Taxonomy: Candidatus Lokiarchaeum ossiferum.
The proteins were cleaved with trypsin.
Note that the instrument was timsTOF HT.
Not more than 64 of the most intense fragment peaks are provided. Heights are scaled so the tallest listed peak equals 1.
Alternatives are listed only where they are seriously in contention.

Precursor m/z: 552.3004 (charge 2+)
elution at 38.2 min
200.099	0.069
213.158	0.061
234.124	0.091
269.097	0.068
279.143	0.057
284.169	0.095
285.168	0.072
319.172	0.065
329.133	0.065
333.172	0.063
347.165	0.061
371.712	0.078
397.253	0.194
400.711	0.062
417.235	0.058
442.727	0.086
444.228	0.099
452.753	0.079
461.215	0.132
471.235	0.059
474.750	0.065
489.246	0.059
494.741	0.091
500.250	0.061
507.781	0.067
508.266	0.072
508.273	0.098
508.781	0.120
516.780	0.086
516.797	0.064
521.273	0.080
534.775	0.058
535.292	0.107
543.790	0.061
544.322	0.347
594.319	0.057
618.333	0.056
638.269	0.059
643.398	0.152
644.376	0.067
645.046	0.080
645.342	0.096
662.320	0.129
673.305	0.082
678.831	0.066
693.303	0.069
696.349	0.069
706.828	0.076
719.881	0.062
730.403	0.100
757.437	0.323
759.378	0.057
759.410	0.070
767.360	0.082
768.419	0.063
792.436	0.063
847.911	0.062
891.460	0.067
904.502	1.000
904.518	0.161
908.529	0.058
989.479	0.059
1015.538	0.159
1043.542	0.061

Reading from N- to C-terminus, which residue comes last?
Lysine (K)

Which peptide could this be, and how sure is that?
* AQFNVFLHK	99%

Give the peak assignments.
mz,ion
904.502,y7+
544.322,y4+
757.437,y6+
397.253,y3+
1015.538,y8-NH3+
643.398,y5+
461.215,b4+
508.273,y8-NH3++
284.169,y2+
516.780,y8++
452.753,y7++
200.099,b2+
319.172,a3+
347.165,b3+
543.790,prec-NH3++
489.246,internal QFNV

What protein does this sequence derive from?
GTP-binding protein (NEF87_000693, A0ABY6HLM2), residues 160 to 168.

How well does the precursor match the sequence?
With a calculated m/z of 552.3035, the error comes to -5.5 ppm.

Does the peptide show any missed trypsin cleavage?
None.

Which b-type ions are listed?
b2, b3 and b4.